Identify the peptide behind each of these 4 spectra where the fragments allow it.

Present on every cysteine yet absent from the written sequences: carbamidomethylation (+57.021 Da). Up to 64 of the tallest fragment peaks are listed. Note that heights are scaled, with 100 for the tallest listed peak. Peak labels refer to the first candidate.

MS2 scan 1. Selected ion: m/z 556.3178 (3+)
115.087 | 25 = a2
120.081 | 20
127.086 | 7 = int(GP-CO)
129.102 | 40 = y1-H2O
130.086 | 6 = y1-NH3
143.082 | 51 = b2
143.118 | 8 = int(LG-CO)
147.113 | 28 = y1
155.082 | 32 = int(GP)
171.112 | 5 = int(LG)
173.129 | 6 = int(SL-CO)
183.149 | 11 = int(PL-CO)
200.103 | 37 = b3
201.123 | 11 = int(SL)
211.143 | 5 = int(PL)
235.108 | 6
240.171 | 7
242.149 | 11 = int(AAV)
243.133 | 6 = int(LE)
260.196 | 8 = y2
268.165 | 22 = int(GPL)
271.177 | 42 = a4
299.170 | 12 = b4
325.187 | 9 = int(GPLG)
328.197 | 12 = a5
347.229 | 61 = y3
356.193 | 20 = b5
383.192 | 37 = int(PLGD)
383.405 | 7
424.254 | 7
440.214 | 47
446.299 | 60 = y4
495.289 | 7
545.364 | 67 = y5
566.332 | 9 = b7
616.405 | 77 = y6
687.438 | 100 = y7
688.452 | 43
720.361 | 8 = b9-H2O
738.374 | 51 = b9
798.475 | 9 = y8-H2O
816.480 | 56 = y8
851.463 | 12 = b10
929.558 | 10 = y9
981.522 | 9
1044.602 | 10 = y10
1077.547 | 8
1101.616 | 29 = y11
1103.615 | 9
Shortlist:
1. AAGVGPLGDLEAAVVSLK (0.99)
PTMs: none; Formula: C74H127N19O24; Calculated mass: 1665.9301 Da

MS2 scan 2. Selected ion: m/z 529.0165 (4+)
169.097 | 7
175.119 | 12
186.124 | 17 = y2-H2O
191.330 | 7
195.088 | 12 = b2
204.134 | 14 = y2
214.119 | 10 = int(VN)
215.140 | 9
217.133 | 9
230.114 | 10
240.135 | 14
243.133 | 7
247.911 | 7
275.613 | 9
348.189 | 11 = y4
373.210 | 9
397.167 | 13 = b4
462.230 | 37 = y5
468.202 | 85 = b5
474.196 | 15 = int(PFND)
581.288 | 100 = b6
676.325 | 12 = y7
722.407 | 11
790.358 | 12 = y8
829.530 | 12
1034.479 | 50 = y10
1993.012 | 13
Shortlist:
1. HGMAALLQEKPFNDVNGSGK (0.99)
PTMs: none; Formula: C91H145N27O29S; Calculated mass: 2112.0422 Da

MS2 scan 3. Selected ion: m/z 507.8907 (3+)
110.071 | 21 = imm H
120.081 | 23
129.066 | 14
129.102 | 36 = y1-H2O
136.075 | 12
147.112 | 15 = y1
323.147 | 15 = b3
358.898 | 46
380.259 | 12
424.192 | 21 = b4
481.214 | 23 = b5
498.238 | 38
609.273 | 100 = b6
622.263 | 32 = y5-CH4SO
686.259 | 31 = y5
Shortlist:
1. HGQTGQVQNM[Oxidation]MM[Oxidation]K (0.40)
2. HGQTGQVQNM[Oxidation]M[Oxidation]MK (0.35)
3. HGQTGQVQNMM[Oxidation]M[Oxidation]K (0.25)

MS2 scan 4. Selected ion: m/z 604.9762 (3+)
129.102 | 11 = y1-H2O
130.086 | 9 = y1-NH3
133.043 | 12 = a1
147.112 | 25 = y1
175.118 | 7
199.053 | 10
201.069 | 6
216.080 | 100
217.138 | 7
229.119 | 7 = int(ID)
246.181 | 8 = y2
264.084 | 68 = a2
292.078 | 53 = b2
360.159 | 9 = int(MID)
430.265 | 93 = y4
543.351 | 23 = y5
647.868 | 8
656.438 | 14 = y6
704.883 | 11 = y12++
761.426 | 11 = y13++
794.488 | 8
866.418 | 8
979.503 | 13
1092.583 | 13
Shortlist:
1. CMIDMIQQHIIPSVK (0.99)
PTMs: only the fixed ones; Formula: C78H133N21O22S3; Calculated mass: 1811.9096 Da

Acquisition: Log-phase biomass pooled from duplicate cultures; SDS/HEPES lysis, DTT/iodoacetamide, magnetic bead (SP3-like) cleanup, overnight trypsin digestion; reverse-phase LC-MS/MS on a Q Exactive, technical triplicate injections, spectral counting. The proteins were cleaved with trypsin. The mass spectrometer used for acquisition was Q Exactive.